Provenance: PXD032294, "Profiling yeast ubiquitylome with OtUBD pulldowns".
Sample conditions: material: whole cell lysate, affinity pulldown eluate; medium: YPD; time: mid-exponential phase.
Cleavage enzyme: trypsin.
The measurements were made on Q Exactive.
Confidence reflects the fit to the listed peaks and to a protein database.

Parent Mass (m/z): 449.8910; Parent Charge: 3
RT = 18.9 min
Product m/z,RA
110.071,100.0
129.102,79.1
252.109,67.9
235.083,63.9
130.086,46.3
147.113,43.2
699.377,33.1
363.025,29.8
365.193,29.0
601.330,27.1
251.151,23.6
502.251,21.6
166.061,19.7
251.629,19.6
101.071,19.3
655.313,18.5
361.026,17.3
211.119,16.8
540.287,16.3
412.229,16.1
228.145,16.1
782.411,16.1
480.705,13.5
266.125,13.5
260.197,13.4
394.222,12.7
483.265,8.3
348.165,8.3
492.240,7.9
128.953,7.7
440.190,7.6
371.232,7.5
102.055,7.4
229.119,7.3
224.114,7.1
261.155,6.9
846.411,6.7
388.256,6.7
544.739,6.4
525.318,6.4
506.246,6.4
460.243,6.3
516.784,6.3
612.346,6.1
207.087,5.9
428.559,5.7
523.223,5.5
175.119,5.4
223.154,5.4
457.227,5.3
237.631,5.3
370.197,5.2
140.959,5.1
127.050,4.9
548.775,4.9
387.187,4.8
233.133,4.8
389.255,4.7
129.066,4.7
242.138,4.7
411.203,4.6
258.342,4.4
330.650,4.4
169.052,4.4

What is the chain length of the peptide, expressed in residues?
Peptide length = 11 residues.

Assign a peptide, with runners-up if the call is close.
* NHLHM(ox)SSHQLK: 0.99

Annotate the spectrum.
101.07: Q immonium, 110.07: H immonium, 129.10: y1-H2O, 130.09: y1-NH3, 147.11: y1, 223.15: HL-CO internal, 224.11: a2, 235.08: b2-NH3, 251.15: HL internal, 251.63: b4(2+), 252.11: b2, 260.20: y2, 266.13: HQ internal, 348.17: b3-NH3, 365.19: b3, 371.23: y3-NH3, 388.26: y3, 428.56: parent-CH4SO(3+), 440.19: SSHQ internal, 460.24: y8-CH4SO(2+), 480.71: b8(2+), 492.24: y8(2+), 502.25: b4, 525.32: y4, 544.74: b9(2+), 612.35: y5, 699.38: y6, 782.41: y7-CH4SO, 846.41: y7

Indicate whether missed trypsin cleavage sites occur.
There are none.

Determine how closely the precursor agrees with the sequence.
Compared with the calculated m/z (449.8911), the error amounts to -0.1 ppm.

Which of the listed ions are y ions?
y1, y2, y3, y4, y5, y6, y7 and y8.

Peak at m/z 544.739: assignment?
m/z 544.739 represents b9(2+), namely the first 9 residues (NHLHMSSHQ), charge 2+.